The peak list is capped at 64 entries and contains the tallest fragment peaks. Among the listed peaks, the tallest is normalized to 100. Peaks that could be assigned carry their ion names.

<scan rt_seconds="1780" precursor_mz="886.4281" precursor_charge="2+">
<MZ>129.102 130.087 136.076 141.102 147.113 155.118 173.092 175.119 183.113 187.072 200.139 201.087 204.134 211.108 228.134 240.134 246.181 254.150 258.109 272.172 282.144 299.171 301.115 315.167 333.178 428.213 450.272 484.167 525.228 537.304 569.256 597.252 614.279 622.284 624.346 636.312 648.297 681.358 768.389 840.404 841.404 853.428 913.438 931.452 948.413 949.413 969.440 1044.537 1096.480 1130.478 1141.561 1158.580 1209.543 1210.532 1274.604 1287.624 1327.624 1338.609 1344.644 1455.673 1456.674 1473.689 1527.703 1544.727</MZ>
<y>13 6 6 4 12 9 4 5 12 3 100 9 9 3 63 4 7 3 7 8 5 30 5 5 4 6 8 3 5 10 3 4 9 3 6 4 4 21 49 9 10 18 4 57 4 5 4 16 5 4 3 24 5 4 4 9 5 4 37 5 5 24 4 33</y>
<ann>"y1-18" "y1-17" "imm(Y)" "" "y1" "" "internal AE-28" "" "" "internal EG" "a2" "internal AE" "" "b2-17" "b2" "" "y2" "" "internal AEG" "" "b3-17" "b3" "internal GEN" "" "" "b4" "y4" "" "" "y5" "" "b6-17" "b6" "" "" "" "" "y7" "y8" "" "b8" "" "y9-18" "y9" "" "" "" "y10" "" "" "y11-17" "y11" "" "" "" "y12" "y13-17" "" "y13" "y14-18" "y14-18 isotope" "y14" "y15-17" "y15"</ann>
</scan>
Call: NIAEGENLYSGSSGFVK
Estimated confidence: 0.99
Chemical formula: C77H118N20O28
Monoisotopic mass: 1770.8424 Da
Explained intensity: 80%

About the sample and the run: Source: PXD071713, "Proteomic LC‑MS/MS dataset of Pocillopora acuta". Source species: Pocillopora acuta. Sample details: material: whole larvae (pool of 10); time: stage 4 settler. Proteins were cut into peptides with trypsin. Note that the data were acquired on Q Exactive HF with HCD fragmentation.